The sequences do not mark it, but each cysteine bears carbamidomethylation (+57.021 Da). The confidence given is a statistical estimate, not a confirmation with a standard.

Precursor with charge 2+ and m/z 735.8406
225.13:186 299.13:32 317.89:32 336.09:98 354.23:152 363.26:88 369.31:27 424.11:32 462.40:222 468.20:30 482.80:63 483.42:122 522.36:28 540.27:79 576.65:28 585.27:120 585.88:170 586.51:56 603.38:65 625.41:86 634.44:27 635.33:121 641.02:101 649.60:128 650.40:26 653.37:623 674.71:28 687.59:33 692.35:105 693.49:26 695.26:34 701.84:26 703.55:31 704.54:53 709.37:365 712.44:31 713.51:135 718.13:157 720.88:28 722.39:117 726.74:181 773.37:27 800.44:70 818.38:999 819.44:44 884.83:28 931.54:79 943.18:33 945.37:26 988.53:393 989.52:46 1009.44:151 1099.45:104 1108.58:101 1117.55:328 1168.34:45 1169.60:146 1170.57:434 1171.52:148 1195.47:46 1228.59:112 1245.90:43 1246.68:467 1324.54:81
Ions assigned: {"y3 +SEK": 363.26, "y4 +V": 462.40, "y6 +GD": 634.44, "y8 +SP": 818.38, "y9 +I": 931.54, "y10 +G": 988.53, "y11 +E": 1117.55, "y12 +E": 1246.68, "y13(2+) +H": 692.35, "b2 +SH": 225.13, "b3 +E": 354.23, "b4 +E": 483.42, "b5 +G": 540.27, "b6 +I": 653.37, "b10": 1009.44, "b11 +V": 1108.58, "b12 +S": 1195.47, "b13 +E": 1324.54, "y8-H2O": 800.44, "y12-H2O": 1228.59, "b3-H2O": 336.09, "b5-H2O": 522.36, "b6-H2O": 635.33, "b7-H2O": 722.39, "a6": 625.41, "a7": 712.44, "precursor-H2O(2+)": 726.74, "y10 M+1": 989.52}
Rank 1: SHEEGISPGDVSEK - 99%
Modifications: none; Elemental formula: C60H95N17O26; Calculated mass: 1469.6634 Da; Error: +2.2 ppm; Explained intensity: 64%; Bonds covered: 11 of 13; Protein match: Cysteine--tRNA ligase (cysS, A0A1F2PLE6); Protein positions: 77-90; Neutral mass: 1469.667 Da; Order not fixed by the main ion series: S7-P8, G9-D10

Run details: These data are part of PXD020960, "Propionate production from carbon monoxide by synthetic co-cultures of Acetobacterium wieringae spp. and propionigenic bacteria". Species listed for the study: Acetobacterium wieringae and Anaerotignum neopropionicum DSM 3847. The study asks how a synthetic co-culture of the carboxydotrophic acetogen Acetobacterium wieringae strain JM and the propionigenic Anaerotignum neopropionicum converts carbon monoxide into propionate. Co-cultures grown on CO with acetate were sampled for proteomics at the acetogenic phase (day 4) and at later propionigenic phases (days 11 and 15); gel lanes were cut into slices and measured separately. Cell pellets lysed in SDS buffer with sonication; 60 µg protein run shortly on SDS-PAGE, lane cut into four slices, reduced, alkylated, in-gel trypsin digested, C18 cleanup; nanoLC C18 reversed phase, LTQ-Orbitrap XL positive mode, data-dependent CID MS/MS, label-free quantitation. Recorded for this sample: strain: Acetobacterium wieringae strain JM + Anaerotignum neopropionicum DSM 3847; material: cell pellet; treatment: carbon monoxide with 20 mM acetate; medium: basal medium with 1 mM formate, 0.1 g/L yeast extract, 20 mM acetate, CO/N2/CO2 (50:30:20) headspace; time: day 4; extract: SDS lysate, in-gel trypsin digest; fraction: gel slice 2. Digestion of the proteins employed trypsin. The peptide ions were fragmented by CID. The fragment scans are low resolution (about ±0.5 m/z).